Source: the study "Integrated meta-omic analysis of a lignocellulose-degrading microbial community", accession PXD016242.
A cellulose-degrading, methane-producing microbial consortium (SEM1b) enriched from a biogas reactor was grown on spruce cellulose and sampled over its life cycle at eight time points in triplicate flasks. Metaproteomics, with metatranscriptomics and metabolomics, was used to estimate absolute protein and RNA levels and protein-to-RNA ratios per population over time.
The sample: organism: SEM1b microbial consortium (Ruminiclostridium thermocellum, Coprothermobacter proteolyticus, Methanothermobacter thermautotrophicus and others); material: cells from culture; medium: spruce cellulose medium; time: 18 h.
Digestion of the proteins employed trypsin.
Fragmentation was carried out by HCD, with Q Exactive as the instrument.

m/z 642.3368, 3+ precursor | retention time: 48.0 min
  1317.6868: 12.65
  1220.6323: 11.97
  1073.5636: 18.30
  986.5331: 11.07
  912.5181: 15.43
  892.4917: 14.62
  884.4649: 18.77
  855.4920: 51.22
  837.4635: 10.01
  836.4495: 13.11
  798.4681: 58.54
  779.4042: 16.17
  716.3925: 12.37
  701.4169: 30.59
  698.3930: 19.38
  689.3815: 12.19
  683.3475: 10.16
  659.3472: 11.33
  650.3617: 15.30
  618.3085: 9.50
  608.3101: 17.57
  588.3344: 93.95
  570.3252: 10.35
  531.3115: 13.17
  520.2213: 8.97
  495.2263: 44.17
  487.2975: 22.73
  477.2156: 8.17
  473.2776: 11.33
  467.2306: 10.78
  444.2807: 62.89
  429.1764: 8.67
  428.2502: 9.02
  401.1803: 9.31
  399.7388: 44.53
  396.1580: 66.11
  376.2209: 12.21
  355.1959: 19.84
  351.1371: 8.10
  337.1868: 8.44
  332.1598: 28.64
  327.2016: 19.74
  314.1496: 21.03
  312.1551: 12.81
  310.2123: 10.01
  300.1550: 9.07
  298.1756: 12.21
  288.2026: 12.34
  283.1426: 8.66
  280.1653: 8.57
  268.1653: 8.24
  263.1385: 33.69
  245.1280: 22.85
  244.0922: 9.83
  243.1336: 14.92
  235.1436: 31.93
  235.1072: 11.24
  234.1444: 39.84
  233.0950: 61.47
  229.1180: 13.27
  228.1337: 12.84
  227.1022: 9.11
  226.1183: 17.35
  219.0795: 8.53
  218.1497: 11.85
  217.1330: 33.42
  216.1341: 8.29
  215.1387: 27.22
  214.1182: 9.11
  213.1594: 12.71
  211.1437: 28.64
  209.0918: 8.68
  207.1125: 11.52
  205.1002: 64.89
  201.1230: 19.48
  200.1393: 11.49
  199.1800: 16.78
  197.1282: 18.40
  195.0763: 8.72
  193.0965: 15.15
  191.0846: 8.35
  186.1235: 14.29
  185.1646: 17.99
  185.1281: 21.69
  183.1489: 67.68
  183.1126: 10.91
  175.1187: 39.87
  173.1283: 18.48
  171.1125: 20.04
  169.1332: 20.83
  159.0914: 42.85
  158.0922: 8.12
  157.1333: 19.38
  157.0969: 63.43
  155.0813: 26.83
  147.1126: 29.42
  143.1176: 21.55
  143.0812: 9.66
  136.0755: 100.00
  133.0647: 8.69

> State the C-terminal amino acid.
K, that is, lysine.

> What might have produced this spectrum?
TMYVIPFSMGPIGSPISK
Probability: 99%

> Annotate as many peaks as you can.
imm Y: 136.08
IG-CO internal: 143.12
y1: 147.11
GP internal: 155.08
IG internal: 171.11
IS-CO internal: 173.13
IS-H2O internal: 183.11
IP-CO internal: 183.15
VI-CO internal: 185.16
SM-CO internal: 191.08
IS internal: 201.12
a2: 205.10
FS-CO internal: 207.11
IP internal: 211.14
VI internal: 213.16
y2-H2O: 216.13
PF-CO internal: 217.13
SM internal: 219.08
b2: 233.10
y2: 234.14
FS internal: 235.11
YV-CO internal: 235.14
PF internal: 245.13
YV internal: 263.14
GPI internal: 268.17
SPI-H2O internal: 280.17
SPI internal: 298.18
VIP internal: 310.21
PFS-H2O internal: 314.15
PFS internal: 332.16
PIGS internal: 355.20
YVI internal: 376.22
b3: 396.16
y8++: 399.74
y9++: 428.25
y4: 444.28
a4: 467.23
YVIP internal: 473.28
b4-H2O: 477.22
b4: 495.23
PFSMG internal: 520.22
y5: 531.31
y6-H2O: 570.33
y6: 588.33
b5: 608.31
y13++: 659.35
y7: 701.42
y8: 798.47
y9: 855.49
y10: 986.53
y11: 1073.56
y12: 1220.63
y13: 1317.69

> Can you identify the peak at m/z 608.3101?
The ion b5 accounts for m/z 608.3101: the first 5 residues (TMYVI), charge 1+.